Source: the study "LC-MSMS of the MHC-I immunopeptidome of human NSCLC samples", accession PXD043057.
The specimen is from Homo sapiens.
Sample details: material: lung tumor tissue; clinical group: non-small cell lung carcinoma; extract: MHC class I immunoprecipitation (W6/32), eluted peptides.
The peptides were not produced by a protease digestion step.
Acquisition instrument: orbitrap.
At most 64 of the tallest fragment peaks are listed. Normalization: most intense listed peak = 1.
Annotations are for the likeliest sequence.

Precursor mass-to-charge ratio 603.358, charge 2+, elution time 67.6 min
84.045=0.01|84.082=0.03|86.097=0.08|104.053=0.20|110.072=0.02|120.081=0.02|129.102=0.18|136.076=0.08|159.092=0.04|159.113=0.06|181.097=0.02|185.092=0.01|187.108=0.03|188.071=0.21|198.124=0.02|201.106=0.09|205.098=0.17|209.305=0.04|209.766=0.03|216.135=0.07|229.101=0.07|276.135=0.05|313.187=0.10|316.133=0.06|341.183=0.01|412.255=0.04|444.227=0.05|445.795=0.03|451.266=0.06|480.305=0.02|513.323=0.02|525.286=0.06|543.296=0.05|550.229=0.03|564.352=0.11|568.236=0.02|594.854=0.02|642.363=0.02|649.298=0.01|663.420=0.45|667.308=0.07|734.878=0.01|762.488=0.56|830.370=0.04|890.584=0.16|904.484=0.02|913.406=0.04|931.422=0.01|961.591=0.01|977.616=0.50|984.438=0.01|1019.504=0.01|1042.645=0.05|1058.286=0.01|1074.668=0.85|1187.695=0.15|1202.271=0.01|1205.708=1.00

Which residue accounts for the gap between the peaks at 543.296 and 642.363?
The residue mass of valine (V) is 99.068, which matches the gap of 99.067.

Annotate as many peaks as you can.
[(451.27, "y3 +LRY"), (564.35, "y4 +I"), (663.42, "y5 +V"), (762.49, "y6 +V"), (890.58, "y7 +K"), (445.80, "y7(2+)"), (977.62, "y8 +S"), (1074.67, "y9 +P"), (229.10, "b2 +MP"), (316.13, "b3 +S"), (444.23, "b4 +K"), (543.30, "b5 +V"), (642.36, "b6 +V"), (480.31, "y8-H2O(2+)"), (525.29, "b5-H2O"), (201.11, "a2"), (1205.71, "precursor"), (185.09, "internal PS"), (198.12, "internal SK-H2O"), (216.14, "internal SK"), (313.19, "internal PSK"), (412.26, "internal PSKV"), (84.08, "K-NH3 immonium"), (86.10, "L/I immonium"), (104.05, "M immonium"), (136.08, "Y immonium")]

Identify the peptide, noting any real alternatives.
MPSKVVILRY, probability 99%
Probable second peptide in the scan: EEHTAVYTAW, 2+, precursor 603.77. Ions: y1 205.10, y2 276.14, b5 568.24, b6 667.31, b7 830.37, b8 931.42